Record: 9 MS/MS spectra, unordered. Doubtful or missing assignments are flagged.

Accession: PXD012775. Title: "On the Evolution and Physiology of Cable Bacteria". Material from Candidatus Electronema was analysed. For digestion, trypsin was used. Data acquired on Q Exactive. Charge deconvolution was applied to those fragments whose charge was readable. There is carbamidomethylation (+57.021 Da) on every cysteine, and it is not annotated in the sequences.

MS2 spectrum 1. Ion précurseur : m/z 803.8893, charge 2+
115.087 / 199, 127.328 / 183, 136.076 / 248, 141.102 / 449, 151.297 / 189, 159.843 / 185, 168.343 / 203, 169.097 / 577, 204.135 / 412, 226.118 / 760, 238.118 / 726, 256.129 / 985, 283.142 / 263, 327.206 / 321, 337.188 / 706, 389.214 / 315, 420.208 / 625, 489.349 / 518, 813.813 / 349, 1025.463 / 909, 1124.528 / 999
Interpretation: GAPASVVGGVNYDTDGK
Match probability: 0.90
Competing matches: none close
Modified residues: none; Formula: C68H107N19O26; Calculated monoisotopic mass: 1605.7635 Da; Cleavages seen: 5 of 16; Measured neutral mass: 1605.764 Da
Peak identities: 136.08 -> immonium Y; 204.14 -> y2; 226.12 -> b3; 238.12 -> internal PAS-H2O; 256.13 -> internal PAS; 420.21 -> y4; 1025.46 -> y10; 1124.53 -> y11

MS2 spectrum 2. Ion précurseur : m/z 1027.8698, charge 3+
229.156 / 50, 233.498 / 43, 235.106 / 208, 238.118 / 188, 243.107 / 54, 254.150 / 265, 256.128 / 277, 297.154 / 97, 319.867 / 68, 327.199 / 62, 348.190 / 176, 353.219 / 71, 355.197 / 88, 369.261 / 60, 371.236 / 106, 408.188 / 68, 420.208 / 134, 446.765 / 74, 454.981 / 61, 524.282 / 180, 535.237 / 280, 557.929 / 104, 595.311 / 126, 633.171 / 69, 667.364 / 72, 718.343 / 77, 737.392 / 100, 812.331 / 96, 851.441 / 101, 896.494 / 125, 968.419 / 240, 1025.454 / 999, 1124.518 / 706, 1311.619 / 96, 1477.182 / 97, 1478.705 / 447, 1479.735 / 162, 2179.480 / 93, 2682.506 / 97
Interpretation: YALLYTGLIPGVVNGAPASVVGGVNYDTDGK selected as M+1
Match probability: 0.70
Competing matches: YALLYTGLIPGVVN(deam)GAPASVVGGVNYDTDGK (prob. 0.20)
Measured neutral mass: 3080.588 Da (M+1 peak)
Peak identities under the best match: 235.11 -> b2; 238.12 -> internal PAS-H2O; 243.11 -> internal NGA; 254.15 -> internal PGV; 256.13 -> internal PAS; 297.15 -> internal GAPA; 348.19 -> b3; 353.22 -> internal PGVV; 355.20 -> internal PASV; 420.21 -> y4; 524.28 -> internal PGVVNG; 535.24 -> y5; 812.33 -> y7; 968.42 -> y9; 1025.45 -> y10; 1124.52 -> y11; 1478.71 -> y15

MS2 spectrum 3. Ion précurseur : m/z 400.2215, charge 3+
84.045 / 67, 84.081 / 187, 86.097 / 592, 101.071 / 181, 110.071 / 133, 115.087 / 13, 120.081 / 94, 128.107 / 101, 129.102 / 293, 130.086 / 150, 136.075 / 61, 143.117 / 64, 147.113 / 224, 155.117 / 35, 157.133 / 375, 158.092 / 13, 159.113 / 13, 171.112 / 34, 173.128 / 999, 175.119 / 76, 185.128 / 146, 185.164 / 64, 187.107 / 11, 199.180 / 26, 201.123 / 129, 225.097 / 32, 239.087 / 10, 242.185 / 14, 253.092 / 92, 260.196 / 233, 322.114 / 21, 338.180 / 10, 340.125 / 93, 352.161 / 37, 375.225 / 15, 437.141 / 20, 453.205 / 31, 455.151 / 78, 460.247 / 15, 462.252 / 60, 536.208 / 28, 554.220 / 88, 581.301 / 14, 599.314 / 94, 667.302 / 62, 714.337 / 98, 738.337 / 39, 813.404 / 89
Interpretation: TVALVDHSDLK selected as M+1
Match probability: 0.99
Competing matches: none close
Modified residues: none; Formula: C52H88N14O18; Calculated monoisotopic mass: 1196.6401 Da; Cleavages seen: 8 of 10; Measured neutral mass: 1197.643 Da (M+1 peak)
Peak identities: 84.08 -> immonium K-NH3; 86.10 -> immonium L/I; 110.07 -> immonium H; 129.10 -> y1-H2O; 130.09 -> y1-NH3; 143.12 -> internal VA-CO; 147.11 -> y1; 157.13 -> internal AL-CO; 171.11 -> internal VA; 173.13 -> a2; 185.13 -> internal AL; 201.12 -> b2; 225.10 -> internal HS; 242.19 -> y2-H2O; 253.09 -> internal DH; 260.20 -> y2; 322.11 -> internal DHS-H2O; 340.13 -> internal DHS; 352.16 -> internal VDH; 375.23 -> y3; 455.15 -> internal DHSD; 462.25 -> y4; 581.30 -> y5-H2O; 599.31 -> y5; 714.34 -> y6; 813.40 -> y7

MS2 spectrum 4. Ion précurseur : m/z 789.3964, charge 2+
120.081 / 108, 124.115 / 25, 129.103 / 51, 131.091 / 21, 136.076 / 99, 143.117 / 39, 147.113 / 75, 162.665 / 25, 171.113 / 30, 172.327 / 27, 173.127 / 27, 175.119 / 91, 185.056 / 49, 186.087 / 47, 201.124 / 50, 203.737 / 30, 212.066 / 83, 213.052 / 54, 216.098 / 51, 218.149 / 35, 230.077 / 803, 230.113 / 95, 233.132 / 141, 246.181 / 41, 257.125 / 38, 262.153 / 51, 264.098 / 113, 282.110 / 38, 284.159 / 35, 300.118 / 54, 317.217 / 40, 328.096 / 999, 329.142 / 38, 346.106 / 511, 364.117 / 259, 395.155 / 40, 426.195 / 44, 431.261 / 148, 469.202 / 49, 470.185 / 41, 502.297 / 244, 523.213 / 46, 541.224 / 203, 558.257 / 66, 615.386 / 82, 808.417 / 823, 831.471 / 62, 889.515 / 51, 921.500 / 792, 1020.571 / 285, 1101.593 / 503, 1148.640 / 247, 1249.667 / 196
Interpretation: ESM(ox)LN(deam)GVNTLANAVK
Match probability: 0.85
Competing matches: ESM(ox)LNGVN(deam)TLANAVK (prob. 0.05)
Modified residues: oxidation on M3 and deamidation on N5; Formula: C65H112N18O25S; Calculated monoisotopic mass: 1576.7767 Da; Cleavages seen: 8 of 14; Measured neutral mass: 1576.778 Da
Peak identities under the best match: 129.10 -> y1-H2O; 147.11 -> y1; 246.18 -> y2; 257.13 -> internal ANA; 300.12 -> b3-CH4SO; 317.22 -> y3; 346.11 -> b3-H2O; 364.12 -> b3; 431.26 -> y4; 502.30 -> y5; 615.39 -> y6; 1101.59 -> y11

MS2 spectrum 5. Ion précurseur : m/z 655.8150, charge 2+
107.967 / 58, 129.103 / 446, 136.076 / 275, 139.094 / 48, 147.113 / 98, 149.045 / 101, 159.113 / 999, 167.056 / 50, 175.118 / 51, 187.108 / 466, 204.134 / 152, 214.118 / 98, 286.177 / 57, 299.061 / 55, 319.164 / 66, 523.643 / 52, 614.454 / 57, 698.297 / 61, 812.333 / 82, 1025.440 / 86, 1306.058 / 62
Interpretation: SVVGGVNYDTDGK
Match probability: 0.99
Competing matches: none close
Modified residues: none; Formula: C55H87N15O22; Calculated monoisotopic mass: 1309.6150 Da; Cleavages seen: 7 of 12; Measured neutral mass: 1309.615 Da
Peak identities: 129.10 -> y1-H2O; 136.08 -> immonium Y; 147.11 -> y1; 159.11 -> a2; 187.11 -> b2; 204.13 -> y2; 214.12 -> internal VN; 286.18 -> b3; 319.16 -> y3; 698.30 -> y6; 812.33 -> y7; 1025.44 -> y10

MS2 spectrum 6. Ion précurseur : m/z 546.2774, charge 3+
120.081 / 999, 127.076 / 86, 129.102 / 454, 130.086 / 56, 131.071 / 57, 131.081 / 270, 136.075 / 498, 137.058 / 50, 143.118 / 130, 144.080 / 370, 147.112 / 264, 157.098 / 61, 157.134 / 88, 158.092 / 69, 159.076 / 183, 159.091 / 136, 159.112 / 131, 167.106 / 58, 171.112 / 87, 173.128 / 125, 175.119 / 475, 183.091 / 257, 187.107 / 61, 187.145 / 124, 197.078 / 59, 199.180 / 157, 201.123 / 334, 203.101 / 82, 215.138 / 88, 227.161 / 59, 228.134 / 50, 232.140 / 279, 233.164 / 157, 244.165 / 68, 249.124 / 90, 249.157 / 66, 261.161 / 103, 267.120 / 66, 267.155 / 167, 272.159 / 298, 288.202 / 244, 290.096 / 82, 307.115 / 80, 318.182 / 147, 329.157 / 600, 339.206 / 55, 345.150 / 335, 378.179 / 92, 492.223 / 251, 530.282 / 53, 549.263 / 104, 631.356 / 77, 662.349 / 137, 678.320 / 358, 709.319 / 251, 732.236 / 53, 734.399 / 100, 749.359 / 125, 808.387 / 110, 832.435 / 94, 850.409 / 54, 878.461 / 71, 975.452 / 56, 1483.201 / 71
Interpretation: SALLSSDITASVNCAK
Match probability: 0.99
Competing matches: none close
Modified residues: only the fixed ones; Formula: C67H117N19O26S; Calculated monoisotopic mass: 1635.8138 Da; Cleavages seen: 8 of 15; Measured neutral mass: 1635.810 Da
Peak identities: 129.10 -> y1-H2O; 130.09 -> y1-NH3; 131.08 -> a2; 147.11 -> y1; 159.08 -> b2; 201.12 -> y2-NH3; 244.17 -> a3; 272.16 -> b3; 290.10 -> internal SSD; 378.18 -> y3; 492.22 -> y4; 678.32 -> y6; 749.36 -> y7; 850.41 -> y8

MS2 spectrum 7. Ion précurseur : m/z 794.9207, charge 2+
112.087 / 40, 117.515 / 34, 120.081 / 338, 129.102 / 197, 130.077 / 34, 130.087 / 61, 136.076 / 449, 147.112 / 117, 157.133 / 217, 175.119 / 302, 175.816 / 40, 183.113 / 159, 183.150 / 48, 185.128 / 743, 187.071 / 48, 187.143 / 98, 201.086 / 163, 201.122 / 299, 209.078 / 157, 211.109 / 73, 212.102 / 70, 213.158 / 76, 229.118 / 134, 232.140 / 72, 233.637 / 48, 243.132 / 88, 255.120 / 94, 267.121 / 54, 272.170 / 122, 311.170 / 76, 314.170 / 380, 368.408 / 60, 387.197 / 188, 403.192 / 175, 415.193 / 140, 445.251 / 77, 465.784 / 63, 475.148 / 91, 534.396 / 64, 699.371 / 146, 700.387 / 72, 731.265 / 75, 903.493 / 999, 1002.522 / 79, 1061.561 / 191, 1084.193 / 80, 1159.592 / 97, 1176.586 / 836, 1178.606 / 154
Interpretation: LAEVN(deam)GTPTLFVNGR
Match probability: 0.90
Competing matches: none close
Modified residues: deamidation on N5; Formula: C70H113N19O23; Calculated monoisotopic mass: 1587.8257 Da; Cleavages seen: 8 of 14; Measured neutral mass: 1587.827 Da
Peak identities: 112.09 -> immonium R-NH3; 120.08 -> immonium F; 157.13 -> a2; 175.12 -> y1; 185.13 -> b2; 201.09 -> internal AE; 201.12 -> internal EV-CO; 211.11 -> internal EV-H2O; 229.12 -> internal EV; 232.14 -> y2; 314.17 -> b3; 445.25 -> y4; 903.49 -> y8; 1061.56 -> y10; 1176.59 -> y11

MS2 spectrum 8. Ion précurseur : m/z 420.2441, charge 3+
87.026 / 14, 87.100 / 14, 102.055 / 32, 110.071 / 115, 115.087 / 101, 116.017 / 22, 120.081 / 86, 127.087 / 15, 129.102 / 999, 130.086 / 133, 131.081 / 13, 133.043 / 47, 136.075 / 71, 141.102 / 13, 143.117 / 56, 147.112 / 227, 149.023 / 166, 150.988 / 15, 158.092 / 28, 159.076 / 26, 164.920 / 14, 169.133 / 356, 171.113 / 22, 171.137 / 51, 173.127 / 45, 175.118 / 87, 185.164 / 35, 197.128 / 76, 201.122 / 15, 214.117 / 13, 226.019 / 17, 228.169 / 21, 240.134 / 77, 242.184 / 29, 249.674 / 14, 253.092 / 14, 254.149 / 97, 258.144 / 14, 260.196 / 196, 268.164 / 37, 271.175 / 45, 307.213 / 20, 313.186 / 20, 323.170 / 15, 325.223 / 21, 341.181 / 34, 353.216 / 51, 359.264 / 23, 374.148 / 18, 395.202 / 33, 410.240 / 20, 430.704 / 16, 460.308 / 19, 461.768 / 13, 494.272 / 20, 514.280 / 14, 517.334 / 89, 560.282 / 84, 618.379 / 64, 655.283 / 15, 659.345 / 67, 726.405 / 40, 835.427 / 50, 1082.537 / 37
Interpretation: VKPVGCTGTVLK
Match probability: 0.99
Competing matches: none close
Modified residues: only the fixed ones; Formula: C55H99N15O16S; Calculated monoisotopic mass: 1257.7115 Da; Cleavages seen: 9 of 11; Measured neutral mass: 1257.710 Da
Peak identities: 129.10 -> y1-H2O; 130.09 -> y1-NH3; 133.04 -> immonium C(cam); 147.11 -> y1; 228.17 -> b2; 240.13 -> internal GTV-H2O; 242.18 -> y2-H2O; 254.15 -> internal PVG; 258.14 -> internal GTV; 260.20 -> y2; 307.21 -> b3-H2O; 325.22 -> b3; 359.26 -> y3; 460.31 -> y4; 517.33 -> y5; 618.38 -> y6; 835.43 -> y8

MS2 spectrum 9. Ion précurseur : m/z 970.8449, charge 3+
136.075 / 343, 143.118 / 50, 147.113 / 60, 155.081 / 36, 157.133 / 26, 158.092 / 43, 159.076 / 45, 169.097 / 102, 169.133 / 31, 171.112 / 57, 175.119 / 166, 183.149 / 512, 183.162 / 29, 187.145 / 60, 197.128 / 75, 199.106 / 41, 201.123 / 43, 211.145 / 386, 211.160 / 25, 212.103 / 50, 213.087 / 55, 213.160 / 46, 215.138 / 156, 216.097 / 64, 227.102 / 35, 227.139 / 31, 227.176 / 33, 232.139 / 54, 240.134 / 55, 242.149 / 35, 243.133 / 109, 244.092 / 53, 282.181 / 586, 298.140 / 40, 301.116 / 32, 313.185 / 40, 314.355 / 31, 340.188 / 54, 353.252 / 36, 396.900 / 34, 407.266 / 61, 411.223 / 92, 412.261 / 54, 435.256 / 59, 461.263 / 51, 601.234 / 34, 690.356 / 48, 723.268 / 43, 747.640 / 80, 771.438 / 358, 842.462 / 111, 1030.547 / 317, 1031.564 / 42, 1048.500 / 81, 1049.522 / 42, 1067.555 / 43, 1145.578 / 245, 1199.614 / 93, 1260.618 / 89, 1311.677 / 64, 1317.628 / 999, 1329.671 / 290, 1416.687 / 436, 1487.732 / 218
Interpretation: VAAAVKPAPAAASADFAAPALATGEAPFAER selected as M+1
Match probability: 0.60
Competing matches: anything else (prob. 0.40)
Measured neutral mass: 2909.513 Da (M+1 peak)
Peak identities: 143.12 -> a2; 158.09 -> y1-NH3; 171.11 -> b2; 175.12 -> y1; 242.15 -> b3; 313.19 -> b4; 690.36 -> y6; 1048.50 -> y10; 1311.68 -> y13-H2O; 1329.67 -> y13